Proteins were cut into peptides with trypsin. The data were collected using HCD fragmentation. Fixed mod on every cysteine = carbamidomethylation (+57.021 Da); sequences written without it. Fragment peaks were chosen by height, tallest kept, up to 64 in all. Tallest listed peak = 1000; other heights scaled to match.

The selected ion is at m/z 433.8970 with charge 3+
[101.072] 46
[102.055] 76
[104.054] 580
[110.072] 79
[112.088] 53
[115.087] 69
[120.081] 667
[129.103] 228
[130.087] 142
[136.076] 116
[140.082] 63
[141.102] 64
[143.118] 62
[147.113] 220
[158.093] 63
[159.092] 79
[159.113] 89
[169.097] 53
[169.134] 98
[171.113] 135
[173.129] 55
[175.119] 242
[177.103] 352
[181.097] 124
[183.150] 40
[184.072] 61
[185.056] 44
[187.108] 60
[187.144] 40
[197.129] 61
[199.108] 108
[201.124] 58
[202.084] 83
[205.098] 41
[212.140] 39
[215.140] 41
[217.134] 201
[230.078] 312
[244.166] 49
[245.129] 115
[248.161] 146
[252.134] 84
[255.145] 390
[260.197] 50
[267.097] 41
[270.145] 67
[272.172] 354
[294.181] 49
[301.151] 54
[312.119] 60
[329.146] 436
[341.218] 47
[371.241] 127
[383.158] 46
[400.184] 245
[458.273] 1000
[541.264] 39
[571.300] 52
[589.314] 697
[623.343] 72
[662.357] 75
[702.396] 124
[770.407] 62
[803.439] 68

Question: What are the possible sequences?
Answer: NDVAPTLMSVPR 99%

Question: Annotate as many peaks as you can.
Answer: y1 +R = 175.119, y2 +P = 272.172, y3 +V = 371.241, y4 +S = 458.273, y5 +M = 589.314, y6 +L = 702.396, y7 +T = 803.439, b2 +ND = 230.078, b3 +V = 329.146, b4 +A = 400.184, y1-NH3 = 158.093, y2-NH3 = 255.145, y5-H2O = 571.300, b3-NH3 = 312.119, b4-NH3 = 383.158, a2 = 202.084, a3 = 301.151, int AP-CO = 141.102, int VA-CO = 143.118, int SV-CO = 159.113, int AP = 169.097, int VP-CO = 169.134, int VA = 171.113, int PT-H2O = 181.097, int SV = 187.108, int TL-CO = 187.144, int VP = 197.129, int PT = 199.108, int TL = 215.140, int APT-H2O = 252.134, int APT = 270.145, immonium M = 104.054, immonium R-NH3 = 112.088

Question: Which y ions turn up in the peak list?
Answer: y1, y2, y3, y4, y5, y6 and y7.

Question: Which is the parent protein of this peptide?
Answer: Cadherin-1 (CDH1, P12830), residues 785 to 796.

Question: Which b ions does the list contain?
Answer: b2, b3 and b4.